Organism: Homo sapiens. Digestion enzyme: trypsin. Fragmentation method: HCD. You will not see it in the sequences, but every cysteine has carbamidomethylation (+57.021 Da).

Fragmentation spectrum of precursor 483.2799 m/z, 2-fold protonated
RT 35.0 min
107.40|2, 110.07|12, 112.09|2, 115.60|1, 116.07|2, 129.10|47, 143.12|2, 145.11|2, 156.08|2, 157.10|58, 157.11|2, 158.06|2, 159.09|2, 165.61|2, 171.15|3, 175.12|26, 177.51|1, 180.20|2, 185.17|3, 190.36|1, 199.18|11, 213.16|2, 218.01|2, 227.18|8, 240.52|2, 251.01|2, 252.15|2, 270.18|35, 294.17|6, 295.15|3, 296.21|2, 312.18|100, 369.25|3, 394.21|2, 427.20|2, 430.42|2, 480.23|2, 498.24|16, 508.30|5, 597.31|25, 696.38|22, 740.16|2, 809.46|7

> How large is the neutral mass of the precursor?
Result 964.545 Da; calc: (m/z − 1.00728) × 2.

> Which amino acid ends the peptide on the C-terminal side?
That is arginine (R).

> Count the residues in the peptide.
Its length is 8 residues.

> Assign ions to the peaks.
175.12  y1
312.18  y2
427.20  y3
498.24  y4
597.31  y5
696.38  y6
809.46  y7
157.10  b1
270.18  b2
369.25  b3
157.11  y1-H2O
294.17  y2-H2O
295.15  y2-NH3
480.23  y4-H2O
129.10  a1
185.17  LV-CO internal
213.16  LV internal
110.07  H immonium
112.09  R-NH3 immonium

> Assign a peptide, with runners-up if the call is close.
[+43.0058]-LLVVADHR
ID confidence: 99%